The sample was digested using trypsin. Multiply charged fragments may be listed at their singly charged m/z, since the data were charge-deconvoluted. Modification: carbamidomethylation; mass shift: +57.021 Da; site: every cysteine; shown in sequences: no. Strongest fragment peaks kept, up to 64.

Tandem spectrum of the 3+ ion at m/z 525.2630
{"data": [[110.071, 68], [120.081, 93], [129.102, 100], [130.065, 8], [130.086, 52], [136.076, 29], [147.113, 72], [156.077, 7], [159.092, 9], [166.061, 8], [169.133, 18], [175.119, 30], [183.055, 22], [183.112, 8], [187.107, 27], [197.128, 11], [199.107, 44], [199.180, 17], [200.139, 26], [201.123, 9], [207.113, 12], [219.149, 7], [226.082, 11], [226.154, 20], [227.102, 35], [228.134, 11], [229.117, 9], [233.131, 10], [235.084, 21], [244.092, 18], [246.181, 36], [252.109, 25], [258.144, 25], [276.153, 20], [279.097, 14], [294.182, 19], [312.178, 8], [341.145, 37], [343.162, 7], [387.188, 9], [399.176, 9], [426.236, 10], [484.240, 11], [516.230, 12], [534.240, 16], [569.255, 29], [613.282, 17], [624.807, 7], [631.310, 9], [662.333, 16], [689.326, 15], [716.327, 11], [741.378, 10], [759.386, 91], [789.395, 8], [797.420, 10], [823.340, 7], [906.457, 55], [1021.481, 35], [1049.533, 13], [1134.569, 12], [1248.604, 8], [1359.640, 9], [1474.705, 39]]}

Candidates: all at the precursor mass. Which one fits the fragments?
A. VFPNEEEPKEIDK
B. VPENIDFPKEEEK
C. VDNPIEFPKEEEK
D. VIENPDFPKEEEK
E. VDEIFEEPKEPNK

Chosen: B (VPENIDFPKEEEK).

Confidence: near certain
Annotated peaks: 147.11 y1+, 276.15 y2+, 534.24 y4+, 662.33 y5+, 759.39 y6+, 906.46 y7+, 1021.48 y8+, 1134.57 y9+, 1248.60 y10+, 624.81 y10++, 689.33 y11++, 1474.71 y12+, 197.13 b2+, 129.10 y1-H2O+, 130.09 y1-NH3+, 258.14 y2-H2O+, 387.19 y3-H2O+, 516.23 y4-H2O+, 741.38 y6-H2O+, 1359.64 y11-H2O+, 169.13 a2+, 199.11 int(PE-CO), 200.14 int(NI-CO), 201.12 int(ID-CO), 226.08 int(EN-H2O), 226.15 int(PK), 227.10 int(PE), 228.13 int(NI), 229.12 int(ID), 244.09 int(EN), 341.15 int(PEN), 343.16 int(NID), 484.24 int(PKEE), 569.26 int(PENID), 613.28 int(PKEEE), 716.33 int(PENIDF), 120.08 immonium F